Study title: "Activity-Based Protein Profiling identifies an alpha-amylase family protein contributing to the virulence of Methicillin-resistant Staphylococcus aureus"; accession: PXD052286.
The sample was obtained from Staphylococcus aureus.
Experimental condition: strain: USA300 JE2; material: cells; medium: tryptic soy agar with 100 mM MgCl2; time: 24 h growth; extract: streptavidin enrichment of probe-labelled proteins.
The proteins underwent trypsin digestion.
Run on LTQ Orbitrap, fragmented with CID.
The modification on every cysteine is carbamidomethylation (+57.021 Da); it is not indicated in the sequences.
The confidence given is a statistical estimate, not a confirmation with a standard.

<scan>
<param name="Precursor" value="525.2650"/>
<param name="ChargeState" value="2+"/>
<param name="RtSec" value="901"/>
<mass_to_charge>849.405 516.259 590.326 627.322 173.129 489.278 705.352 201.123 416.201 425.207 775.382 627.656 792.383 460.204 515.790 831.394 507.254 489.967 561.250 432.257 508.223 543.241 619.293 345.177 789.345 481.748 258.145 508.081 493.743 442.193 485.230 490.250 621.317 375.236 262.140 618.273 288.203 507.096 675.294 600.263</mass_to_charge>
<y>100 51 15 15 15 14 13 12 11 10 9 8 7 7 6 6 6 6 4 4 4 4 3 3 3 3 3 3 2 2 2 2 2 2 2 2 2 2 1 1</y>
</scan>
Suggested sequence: SLGSDTGGSIR [firm, 99%]
Mods: none
Elemental formula: C41H72N14O18
Mass error: +0.5 ppm
Intensity explained: 80%
Backbone bonds with an ion: 9 of 10
Precursor neutral mass: 1048.515 Da
Fragment ions:
mz,ion
173.129,a2
201.123,b2
258.145,b3
288.203,y2
345.177,b4
375.236,y3
416.201,y9-H2O(2+)
425.207,y9(2+)
432.257,y4
442.193,b5-H2O
460.204,b5
481.748,y10(2+)
489.278,y5
516.259,p-H2O(2+)
543.241,b6-H2O
561.250,b6
590.326,y6
600.263,b7-H2O
618.273,b7
675.294,b8
705.352,y7
792.383,y8
831.394,y9-H2O
849.405,y9